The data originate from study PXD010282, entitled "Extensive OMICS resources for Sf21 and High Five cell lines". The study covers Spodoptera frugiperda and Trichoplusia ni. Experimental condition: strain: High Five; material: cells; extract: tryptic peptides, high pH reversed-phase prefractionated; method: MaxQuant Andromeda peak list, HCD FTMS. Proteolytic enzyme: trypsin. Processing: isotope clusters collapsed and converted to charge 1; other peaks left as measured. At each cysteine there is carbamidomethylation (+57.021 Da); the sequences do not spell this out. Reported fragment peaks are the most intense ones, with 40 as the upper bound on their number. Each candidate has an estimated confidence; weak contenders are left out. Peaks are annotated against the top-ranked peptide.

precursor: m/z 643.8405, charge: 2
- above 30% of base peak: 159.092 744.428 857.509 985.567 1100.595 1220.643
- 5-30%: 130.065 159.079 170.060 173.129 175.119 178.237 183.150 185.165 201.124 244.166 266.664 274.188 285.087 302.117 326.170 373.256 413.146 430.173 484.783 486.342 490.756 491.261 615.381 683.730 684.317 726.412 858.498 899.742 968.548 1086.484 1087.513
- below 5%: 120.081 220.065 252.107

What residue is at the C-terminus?
Arginine, i.e. R.

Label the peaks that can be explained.
y1 +R = 175.119, y2 +V = 274.188, y3 +V = 373.256, y4 +I = 486.342, y5 +E = 615.381, y6 +E = 744.428, y7 +I = 857.509, y8 +Q = 985.567, y9 +D = 1100.595, b2 +WD = 302.117, b3 +Q = 430.173, y6-H2O = 726.412, y8-NH3 = 968.548, b3-NH3 = 413.146, imm W = 159.092

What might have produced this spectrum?
WDQIEEIVVR (almost certain)

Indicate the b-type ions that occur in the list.
b2 and b3.

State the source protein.
E3 ubiquitin-protein ligase RNF10 (LOC113491708, A0A7E5V8P1, Trichoplusia ni), residues 180 to 189.

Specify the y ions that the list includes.
y1, y2, y3, y4, y5, y6, y7, y8 and y9.

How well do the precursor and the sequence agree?
Calculated m/z: 643.8406; error: -0.2 ppm.